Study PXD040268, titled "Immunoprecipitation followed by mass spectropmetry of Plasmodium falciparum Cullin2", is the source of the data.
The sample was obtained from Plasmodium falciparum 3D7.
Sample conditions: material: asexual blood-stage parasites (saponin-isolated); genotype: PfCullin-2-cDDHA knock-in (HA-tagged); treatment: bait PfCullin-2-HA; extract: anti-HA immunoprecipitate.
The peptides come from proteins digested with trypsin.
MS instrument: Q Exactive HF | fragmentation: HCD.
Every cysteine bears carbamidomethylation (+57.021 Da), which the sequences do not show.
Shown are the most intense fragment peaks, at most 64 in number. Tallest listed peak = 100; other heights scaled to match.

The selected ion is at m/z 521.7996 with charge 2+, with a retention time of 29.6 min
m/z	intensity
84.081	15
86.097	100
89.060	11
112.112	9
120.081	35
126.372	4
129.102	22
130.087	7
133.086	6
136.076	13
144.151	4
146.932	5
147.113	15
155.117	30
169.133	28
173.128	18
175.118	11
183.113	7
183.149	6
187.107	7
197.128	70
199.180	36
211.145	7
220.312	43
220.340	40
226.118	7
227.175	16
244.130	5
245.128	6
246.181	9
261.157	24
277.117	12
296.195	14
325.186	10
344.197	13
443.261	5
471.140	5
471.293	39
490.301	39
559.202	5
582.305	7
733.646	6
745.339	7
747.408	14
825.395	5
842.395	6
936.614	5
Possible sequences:
* [Delta:H(2)C(2)]-IGVFEPLNK, probability 0.85
Modified residues: an acetaldehyde adduct on the N-terminus
Share of listed intensity explained: 54%
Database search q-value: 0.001
Organism: Plasmodium falciparum
Stretches of unproven order: I1-G2, P6-L7
Marked peaks: 86.097 -> imm. L/I; 197.128 -> b2+; 471.293 -> y4+; 120.081 -> imm. F; 169.133 -> a2+; 261.157 -> y2+; 129.102 -> y1-H2O+; 84.081 -> imm. K-NH3; 147.113 -> y1+; 747.408 -> y6+; 296.195 -> b3+; 277.117 -> FE internal; 325.186 -> PLN internal; 112.112 -> a1+; 130.087 -> y1-NH3+; 211.145 -> PL internal; 183.149 -> PL-CO internal; 443.261 -> b4+; 244.130 -> y2-NH3+